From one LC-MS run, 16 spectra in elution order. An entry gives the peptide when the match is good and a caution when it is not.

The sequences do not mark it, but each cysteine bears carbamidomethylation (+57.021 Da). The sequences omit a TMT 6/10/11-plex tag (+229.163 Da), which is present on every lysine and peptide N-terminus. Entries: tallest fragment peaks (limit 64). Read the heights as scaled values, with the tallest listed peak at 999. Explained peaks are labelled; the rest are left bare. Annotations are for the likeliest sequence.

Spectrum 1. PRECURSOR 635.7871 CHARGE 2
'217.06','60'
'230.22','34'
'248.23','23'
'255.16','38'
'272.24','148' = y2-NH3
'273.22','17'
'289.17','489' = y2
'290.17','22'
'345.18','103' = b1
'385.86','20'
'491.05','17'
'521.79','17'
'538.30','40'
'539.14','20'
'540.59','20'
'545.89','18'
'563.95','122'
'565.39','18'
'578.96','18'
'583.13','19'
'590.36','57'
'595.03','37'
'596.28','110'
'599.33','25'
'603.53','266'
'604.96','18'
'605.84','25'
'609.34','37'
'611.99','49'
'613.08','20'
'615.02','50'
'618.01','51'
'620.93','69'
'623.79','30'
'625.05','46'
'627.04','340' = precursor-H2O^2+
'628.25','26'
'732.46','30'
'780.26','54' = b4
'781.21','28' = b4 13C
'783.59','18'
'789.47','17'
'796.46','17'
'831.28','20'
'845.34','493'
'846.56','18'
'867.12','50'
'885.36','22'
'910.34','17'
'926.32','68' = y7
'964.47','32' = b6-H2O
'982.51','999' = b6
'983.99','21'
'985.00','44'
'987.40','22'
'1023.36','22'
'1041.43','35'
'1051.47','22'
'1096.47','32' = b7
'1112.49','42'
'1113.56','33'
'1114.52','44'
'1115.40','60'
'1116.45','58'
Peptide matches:
* DCQFSDNR (low)

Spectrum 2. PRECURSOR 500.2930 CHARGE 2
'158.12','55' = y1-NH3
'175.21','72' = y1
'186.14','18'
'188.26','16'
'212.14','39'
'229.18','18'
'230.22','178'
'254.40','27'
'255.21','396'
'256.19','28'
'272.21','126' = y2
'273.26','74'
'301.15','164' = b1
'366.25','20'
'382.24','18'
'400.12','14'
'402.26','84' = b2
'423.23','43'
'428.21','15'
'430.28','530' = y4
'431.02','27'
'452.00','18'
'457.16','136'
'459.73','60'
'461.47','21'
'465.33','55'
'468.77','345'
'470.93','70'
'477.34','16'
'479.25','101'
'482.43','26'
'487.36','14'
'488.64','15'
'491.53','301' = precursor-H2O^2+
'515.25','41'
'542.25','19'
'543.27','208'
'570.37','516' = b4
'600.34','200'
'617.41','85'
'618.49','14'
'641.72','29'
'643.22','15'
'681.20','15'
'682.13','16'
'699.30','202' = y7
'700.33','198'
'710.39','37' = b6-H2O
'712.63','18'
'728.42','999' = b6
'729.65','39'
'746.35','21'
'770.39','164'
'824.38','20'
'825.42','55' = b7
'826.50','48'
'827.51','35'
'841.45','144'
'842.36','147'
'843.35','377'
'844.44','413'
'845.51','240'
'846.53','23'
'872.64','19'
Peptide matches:
* ATPAASPR (medium)

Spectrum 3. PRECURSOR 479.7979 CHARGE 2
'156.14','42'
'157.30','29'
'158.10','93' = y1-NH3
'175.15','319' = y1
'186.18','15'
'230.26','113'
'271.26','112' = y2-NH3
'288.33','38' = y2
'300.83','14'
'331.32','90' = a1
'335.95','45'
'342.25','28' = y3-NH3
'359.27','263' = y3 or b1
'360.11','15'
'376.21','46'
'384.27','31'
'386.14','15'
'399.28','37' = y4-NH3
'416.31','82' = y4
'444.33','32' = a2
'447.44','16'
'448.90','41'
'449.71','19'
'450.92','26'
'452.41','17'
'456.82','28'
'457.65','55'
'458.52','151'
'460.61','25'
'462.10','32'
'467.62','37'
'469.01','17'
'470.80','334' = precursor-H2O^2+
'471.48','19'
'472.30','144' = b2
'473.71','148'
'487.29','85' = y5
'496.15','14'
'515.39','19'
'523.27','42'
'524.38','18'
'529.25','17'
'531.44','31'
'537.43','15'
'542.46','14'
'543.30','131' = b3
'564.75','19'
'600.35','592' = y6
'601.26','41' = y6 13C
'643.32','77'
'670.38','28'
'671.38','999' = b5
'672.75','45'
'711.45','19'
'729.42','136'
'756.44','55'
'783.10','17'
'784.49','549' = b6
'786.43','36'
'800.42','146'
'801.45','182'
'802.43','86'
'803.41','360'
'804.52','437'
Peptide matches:
* ELAGALR (medium)
* EIAGALR (very low)
Mass alone cannot separate the I and L versions.

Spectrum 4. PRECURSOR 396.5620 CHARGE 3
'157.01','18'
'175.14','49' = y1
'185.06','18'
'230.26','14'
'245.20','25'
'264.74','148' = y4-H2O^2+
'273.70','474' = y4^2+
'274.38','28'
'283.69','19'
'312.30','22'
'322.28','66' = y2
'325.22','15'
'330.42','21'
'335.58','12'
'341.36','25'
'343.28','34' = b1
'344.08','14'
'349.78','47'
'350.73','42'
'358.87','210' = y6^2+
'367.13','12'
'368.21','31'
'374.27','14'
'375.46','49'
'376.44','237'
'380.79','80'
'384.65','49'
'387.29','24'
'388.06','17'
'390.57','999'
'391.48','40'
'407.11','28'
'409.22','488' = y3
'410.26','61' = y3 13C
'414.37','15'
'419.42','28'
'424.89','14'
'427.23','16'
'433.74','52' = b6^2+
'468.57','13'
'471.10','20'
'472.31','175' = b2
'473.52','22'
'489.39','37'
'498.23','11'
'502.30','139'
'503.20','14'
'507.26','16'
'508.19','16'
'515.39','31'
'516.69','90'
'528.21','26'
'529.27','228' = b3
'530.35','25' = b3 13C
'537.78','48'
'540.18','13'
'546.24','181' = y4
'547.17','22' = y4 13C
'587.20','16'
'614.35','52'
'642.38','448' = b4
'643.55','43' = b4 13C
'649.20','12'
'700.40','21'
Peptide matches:
* IEGLHSFR (fairly high)
Elemental formula: C51[13C]4H87N14[15N]O14; Intensity explained: 51%

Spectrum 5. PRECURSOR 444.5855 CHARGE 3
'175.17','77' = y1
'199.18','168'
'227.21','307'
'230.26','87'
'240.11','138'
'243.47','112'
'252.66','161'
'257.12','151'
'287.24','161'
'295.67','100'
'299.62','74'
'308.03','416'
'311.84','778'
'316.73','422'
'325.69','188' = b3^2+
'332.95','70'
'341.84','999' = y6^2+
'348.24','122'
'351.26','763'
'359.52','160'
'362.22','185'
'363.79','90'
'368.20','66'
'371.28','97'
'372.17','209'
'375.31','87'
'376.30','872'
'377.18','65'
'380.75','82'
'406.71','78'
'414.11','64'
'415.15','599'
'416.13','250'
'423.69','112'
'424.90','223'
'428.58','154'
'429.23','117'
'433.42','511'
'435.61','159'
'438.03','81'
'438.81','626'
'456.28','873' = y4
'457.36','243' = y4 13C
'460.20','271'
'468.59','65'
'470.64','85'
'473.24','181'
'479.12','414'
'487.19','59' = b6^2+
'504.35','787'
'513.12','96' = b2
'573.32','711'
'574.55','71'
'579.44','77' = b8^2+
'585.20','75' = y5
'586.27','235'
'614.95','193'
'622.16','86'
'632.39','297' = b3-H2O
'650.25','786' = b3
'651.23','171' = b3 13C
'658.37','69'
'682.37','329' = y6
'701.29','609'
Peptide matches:
* WPHPEPLAR (fairly high)
Elemental formula: C60[13C]4H95N16[15N]O14; Intensity explained: 25%

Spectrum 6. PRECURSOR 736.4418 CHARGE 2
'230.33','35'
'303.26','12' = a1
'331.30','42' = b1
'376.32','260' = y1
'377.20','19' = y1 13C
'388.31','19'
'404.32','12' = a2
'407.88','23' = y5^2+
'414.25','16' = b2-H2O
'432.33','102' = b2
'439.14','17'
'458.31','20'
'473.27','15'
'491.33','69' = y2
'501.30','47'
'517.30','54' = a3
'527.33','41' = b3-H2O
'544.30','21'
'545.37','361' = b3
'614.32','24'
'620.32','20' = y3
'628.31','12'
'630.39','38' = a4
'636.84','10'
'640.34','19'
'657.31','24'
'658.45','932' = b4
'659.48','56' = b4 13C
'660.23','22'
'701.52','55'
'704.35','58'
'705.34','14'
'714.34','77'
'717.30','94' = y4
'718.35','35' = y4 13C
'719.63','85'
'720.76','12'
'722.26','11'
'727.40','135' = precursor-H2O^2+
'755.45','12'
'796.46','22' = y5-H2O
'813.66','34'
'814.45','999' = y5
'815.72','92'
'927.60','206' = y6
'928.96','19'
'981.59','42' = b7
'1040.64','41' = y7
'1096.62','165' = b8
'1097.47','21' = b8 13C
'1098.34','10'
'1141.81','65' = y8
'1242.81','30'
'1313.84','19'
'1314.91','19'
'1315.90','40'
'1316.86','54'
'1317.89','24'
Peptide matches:
* TTILPPEDK (high)
Elemental formula: C61[13C]8H116N12[15N]2O20; Intensity explained: 80%

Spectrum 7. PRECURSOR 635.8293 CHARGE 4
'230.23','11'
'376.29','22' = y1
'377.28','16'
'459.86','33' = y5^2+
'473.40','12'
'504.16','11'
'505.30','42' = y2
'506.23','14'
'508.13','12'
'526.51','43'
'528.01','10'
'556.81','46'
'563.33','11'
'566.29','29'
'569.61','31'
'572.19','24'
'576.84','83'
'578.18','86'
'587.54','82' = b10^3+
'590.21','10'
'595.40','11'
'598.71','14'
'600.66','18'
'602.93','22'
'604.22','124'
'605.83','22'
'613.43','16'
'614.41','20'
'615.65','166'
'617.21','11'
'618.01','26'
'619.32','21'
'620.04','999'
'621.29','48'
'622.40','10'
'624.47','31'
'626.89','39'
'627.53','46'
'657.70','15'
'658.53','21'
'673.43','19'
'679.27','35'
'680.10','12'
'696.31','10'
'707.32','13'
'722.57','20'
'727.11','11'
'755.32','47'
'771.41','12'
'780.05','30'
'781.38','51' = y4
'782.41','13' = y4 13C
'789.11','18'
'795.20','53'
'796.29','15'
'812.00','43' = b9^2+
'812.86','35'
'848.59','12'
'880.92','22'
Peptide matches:
* M[+15.9949]EVTEEWKDHFEEK (medium)

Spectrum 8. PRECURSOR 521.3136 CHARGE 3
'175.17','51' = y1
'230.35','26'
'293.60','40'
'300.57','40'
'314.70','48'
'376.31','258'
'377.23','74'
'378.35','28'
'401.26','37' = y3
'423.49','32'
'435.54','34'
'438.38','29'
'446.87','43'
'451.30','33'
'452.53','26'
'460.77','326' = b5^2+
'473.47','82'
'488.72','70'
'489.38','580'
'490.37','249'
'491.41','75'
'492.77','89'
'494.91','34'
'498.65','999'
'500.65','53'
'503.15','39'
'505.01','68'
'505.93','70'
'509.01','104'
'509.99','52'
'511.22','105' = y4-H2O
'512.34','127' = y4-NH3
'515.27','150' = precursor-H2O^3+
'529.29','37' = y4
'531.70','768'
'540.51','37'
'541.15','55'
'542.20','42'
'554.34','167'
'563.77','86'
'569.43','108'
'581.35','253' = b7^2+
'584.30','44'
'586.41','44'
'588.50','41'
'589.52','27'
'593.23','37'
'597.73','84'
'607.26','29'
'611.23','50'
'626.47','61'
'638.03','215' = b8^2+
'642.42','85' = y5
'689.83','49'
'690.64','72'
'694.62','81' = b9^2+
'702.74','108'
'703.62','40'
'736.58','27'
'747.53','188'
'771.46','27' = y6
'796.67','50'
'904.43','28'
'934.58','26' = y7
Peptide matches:
* RLEYELQLLR (high)
Elemental formula: C68[13C]4H121N18[15N]O19; Intensity explained: 22%

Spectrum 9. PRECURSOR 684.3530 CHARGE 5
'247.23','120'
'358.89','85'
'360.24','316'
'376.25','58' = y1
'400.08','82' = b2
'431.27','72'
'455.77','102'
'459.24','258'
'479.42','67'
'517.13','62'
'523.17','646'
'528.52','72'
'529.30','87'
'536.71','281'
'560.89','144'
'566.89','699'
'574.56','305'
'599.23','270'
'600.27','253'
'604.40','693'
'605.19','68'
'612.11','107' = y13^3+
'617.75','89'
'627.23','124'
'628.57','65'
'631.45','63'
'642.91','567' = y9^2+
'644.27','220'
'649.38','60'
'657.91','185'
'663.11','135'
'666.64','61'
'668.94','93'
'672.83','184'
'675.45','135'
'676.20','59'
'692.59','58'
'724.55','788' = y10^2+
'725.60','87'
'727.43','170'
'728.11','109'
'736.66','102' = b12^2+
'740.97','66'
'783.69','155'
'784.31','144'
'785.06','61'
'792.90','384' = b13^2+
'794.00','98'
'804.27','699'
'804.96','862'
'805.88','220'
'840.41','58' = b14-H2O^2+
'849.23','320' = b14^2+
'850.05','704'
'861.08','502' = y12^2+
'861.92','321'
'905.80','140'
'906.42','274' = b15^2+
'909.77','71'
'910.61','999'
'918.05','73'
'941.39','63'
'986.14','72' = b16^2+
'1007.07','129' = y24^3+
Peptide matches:
* AVHEAESYNGPSILICYSPCINHSIK (fairly high)
Elemental formula: C145[13C]8H239N37[15N]2O45S2; Intensity explained: 24%

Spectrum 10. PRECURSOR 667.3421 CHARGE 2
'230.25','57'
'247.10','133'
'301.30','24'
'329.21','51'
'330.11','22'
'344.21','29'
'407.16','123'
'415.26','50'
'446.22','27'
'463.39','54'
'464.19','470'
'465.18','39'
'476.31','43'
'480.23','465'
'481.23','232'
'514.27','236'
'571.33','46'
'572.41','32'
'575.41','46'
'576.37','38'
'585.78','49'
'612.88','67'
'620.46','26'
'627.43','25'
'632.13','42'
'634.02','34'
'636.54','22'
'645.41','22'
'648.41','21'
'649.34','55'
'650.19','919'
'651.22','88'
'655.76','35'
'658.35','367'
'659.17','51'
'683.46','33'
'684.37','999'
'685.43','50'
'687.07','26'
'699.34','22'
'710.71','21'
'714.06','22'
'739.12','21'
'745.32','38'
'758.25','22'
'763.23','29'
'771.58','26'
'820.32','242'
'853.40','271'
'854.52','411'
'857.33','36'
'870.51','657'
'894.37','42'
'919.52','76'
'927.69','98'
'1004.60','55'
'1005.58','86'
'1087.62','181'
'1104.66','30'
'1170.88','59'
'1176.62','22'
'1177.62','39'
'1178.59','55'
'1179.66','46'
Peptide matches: no peptide assigned

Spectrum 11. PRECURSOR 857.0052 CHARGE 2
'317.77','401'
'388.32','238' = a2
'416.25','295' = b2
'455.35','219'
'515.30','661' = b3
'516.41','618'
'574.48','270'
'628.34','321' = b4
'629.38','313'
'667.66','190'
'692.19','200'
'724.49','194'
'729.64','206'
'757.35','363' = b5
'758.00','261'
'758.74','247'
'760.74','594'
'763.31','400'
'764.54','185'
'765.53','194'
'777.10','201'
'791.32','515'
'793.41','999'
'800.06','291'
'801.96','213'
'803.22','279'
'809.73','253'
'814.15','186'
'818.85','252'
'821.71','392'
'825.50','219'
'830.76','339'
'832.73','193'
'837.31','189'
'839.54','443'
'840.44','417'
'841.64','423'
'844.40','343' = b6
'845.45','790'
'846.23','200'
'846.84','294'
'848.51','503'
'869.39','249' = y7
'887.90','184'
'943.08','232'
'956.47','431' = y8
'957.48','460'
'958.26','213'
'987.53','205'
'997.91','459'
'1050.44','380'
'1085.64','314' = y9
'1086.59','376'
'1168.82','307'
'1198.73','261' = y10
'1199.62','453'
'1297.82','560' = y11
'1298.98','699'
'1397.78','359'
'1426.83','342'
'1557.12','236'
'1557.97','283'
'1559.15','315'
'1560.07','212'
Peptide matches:
* SVVIESPLLEELR (low)

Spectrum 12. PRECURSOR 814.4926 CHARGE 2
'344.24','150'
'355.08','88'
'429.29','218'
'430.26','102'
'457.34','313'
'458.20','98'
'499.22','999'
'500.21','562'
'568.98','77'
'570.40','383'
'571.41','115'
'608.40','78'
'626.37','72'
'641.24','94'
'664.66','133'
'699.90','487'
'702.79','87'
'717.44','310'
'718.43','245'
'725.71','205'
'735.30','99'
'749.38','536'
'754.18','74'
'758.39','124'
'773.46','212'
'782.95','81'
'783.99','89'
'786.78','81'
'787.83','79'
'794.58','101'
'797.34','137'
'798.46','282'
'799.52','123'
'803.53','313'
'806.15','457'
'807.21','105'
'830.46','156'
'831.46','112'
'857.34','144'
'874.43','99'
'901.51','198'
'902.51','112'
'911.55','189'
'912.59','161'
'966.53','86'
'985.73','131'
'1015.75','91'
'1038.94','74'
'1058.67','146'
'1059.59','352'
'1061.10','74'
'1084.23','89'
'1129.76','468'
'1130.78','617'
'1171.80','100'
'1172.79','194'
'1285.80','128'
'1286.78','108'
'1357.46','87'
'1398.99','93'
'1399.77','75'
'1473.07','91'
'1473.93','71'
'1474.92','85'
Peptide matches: no confident match

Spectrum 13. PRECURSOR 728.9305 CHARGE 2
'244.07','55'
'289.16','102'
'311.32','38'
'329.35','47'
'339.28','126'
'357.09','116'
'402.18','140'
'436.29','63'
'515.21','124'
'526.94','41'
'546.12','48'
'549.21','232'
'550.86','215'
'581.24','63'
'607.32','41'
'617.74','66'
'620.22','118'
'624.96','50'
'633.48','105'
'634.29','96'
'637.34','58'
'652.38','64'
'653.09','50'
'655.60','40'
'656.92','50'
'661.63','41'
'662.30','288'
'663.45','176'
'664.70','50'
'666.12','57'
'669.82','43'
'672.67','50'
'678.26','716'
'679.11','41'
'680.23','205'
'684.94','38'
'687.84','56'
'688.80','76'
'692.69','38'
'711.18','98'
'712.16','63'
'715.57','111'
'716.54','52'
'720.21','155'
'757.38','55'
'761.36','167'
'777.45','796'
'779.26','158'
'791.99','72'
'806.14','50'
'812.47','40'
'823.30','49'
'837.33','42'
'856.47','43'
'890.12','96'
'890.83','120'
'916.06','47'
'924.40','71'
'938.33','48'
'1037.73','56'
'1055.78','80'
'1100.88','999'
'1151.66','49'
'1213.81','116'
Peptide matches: unassigned

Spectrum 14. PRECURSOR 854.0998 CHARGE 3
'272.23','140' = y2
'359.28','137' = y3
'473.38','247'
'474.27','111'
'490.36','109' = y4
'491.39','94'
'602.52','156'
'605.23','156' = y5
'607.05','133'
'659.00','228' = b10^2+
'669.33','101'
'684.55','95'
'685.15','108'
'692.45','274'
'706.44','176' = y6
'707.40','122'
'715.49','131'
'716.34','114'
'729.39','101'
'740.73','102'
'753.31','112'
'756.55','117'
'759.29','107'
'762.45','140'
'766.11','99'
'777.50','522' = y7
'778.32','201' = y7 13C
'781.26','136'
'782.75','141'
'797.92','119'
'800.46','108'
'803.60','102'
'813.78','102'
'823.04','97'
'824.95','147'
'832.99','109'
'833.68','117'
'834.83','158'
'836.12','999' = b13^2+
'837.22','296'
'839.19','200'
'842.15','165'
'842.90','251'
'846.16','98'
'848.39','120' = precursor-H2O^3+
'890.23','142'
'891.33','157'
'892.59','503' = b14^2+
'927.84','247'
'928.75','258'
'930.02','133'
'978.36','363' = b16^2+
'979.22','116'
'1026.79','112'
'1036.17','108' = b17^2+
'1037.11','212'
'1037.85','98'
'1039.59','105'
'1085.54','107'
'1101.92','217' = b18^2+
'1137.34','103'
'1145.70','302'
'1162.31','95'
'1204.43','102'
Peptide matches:
* CLGPCGEEALLQLLATDMSPR (fairly high)
Elemental formula: C105[13C]4H183N28[15N]O35S3; Intensity explained: 36%

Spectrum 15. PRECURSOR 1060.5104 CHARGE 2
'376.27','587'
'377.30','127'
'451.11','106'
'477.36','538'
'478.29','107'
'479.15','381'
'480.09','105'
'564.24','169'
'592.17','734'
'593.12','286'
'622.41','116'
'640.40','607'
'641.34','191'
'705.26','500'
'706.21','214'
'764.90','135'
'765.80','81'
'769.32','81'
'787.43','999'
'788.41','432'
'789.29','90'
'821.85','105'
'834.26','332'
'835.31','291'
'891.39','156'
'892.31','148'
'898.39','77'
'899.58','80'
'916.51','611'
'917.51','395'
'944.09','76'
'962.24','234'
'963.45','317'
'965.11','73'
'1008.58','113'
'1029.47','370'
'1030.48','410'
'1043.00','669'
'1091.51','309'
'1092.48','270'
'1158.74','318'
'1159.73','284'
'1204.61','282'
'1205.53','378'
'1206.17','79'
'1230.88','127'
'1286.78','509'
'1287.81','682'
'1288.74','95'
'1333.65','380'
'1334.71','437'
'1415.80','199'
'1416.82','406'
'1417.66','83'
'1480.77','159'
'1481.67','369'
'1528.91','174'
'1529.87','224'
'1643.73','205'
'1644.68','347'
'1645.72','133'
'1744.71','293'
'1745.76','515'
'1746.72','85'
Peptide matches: no reliable match

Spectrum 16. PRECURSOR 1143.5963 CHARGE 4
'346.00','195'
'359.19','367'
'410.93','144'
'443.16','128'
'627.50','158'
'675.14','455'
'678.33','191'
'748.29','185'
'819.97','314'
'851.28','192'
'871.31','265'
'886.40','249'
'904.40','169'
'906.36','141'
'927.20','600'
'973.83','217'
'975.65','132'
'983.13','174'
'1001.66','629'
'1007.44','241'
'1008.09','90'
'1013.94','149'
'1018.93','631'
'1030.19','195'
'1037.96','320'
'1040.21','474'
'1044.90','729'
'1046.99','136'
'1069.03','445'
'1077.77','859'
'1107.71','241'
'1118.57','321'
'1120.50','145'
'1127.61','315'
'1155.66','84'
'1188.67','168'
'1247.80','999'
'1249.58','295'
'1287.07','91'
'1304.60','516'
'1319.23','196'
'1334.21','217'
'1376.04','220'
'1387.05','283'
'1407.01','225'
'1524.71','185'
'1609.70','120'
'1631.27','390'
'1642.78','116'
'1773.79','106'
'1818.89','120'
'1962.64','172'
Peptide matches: not identified

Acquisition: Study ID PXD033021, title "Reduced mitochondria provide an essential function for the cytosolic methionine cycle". The biological material was derived from Paratrimastix pyriformis. Sample details: material: cells; tmt channels: differential centrifugation subcellular fractions (LOPIT). Proteolysis: trypsin. Mass spectrometer Orbitrap Fusion, fragmentation CID. Low-resolution MS/MS; allow 0.5 m/z on fragment masses.